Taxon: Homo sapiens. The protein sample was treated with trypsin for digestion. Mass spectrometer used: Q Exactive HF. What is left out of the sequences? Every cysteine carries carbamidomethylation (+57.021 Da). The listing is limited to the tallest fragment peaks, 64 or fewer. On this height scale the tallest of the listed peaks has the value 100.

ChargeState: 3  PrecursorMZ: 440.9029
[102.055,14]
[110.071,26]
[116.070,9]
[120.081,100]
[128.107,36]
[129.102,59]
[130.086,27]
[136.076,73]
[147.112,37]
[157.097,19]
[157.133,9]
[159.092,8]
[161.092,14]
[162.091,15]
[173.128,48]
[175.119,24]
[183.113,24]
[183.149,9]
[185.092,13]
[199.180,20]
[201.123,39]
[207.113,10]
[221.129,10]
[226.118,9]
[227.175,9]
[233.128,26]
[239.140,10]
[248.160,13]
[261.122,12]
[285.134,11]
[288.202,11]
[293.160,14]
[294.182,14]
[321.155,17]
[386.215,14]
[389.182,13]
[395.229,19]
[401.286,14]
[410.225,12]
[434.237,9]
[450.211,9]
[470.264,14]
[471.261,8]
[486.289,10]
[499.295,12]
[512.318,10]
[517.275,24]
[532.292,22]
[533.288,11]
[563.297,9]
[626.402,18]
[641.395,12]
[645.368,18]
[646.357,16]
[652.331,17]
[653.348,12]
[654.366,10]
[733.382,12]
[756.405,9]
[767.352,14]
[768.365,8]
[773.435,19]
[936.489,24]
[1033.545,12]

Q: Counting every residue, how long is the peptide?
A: Its length is 11 residues.

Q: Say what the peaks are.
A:
147.112: y_1
248.160: y_2
395.229: y_3
532.292: y_4
645.368: y_5
773.435: y_6
936.489: y_7
1033.545: y_8
517.275: y_8^2
201.123: b_2
129.102: y_1-H2O
130.086: y_1-NH3
116.070: y_2-NH3^2
756.405: y_6-NH3
183.113: b_2-H2O
173.128: a_2
157.097: int(SP-CO)
185.092: int(SP)
233.128: int(PY-CO)
261.122: int(PY)
285.134: int(HF)
389.182: int(PYQ)
110.071: H immonium
120.081: F immonium
136.076: Y immonium

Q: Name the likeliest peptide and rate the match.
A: VTSPYQIHFTK 99%

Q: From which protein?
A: Complement C3 (C3, P01024), residues 349 to 359; number of other genes with the same peptide: 1.

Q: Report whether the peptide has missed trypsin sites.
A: None.

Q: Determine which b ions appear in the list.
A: b2.

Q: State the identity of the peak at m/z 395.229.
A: The peak at m/z 395.229 is y_3: the last 3 residues (FTK), charge 1+.